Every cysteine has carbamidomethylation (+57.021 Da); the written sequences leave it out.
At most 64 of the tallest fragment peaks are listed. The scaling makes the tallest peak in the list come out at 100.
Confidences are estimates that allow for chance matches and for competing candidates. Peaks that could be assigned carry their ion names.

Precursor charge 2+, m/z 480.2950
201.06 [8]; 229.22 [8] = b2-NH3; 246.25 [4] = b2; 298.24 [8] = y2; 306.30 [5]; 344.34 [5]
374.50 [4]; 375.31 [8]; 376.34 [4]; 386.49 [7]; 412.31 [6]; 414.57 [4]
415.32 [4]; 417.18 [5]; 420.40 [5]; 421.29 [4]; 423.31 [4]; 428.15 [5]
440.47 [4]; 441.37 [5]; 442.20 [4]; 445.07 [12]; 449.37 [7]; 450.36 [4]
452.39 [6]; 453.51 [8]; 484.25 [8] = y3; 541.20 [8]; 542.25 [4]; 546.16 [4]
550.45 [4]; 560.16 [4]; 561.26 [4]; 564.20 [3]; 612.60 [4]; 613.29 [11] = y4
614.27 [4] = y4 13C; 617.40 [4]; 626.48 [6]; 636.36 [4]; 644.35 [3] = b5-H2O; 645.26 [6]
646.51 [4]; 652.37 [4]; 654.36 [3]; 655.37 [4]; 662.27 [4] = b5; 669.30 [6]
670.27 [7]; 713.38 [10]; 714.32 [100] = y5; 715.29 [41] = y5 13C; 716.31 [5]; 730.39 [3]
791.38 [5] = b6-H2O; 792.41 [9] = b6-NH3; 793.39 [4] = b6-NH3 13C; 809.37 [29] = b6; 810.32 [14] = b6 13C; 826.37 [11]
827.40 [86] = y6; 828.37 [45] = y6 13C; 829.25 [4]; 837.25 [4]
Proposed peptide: K[Label:2H(4)]LTEWFK[Label:2H(4)]
Posterior probability: 99%
Other candidates: none
Modified residues: a SILAC label on K1 and a SILAC label on K7
Chemical formula: C47H62[2H]8N10O11
Theoretical neutral mass: 958.5728 Da
Matched intensity: 61%
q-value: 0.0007
Order taken from the database: none

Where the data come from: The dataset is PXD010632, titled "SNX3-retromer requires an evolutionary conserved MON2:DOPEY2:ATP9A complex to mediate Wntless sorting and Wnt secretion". Sampled organism(s): Homo sapiens. Experimental condition: strain: RPE-1; material: cell lysate; extract: GFP nanotrap immunoprecipitation; silac channels: GFP (light), GFP-SNX3 (medium), GFP-SNX12 (heavy). Enzymatic digestion was performed using trypsin. Instrument: LTQ Orbitrap Velos (fragmentation by CID). Fragment tolerance: 0.5 m/z.